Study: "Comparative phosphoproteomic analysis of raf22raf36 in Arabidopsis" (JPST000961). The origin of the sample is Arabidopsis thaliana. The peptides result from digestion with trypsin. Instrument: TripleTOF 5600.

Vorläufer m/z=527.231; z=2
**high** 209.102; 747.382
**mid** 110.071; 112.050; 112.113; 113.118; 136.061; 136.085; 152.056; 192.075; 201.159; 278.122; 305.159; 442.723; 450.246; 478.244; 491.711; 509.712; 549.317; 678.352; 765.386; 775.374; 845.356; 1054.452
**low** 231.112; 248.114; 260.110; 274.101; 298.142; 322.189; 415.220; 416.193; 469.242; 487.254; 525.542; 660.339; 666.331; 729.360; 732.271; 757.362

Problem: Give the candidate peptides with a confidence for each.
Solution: AHS[+79.9663]EVQFR
Conf.: high

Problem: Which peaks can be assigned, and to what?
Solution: 747.382 (y6-H3PO4+), 209.102 (b2+), 110.071 (Imm-H), 678.352 (y5+), 478.244 (precursor-H3PO4++), 845.356 (y6+), 549.317 (y4+), 450.246 (y3+), 442.723 (y7-H3PO4++), 491.711 (y7++), 278.122 (b3-H3PO4+), 305.159 (y2-NH3+), 322.189 (y2+), 660.339 (y5-H2O+), 732.271 (b6+)

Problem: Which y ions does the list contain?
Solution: y2, y3, y4, y5, y6 and y7.

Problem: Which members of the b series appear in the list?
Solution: b2 and b6.

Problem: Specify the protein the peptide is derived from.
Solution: bZIP transcription factor 18 (BZIP18, O22873), residues 37 to 44; the same sequence is also encoded elsewhere (other genes: 1).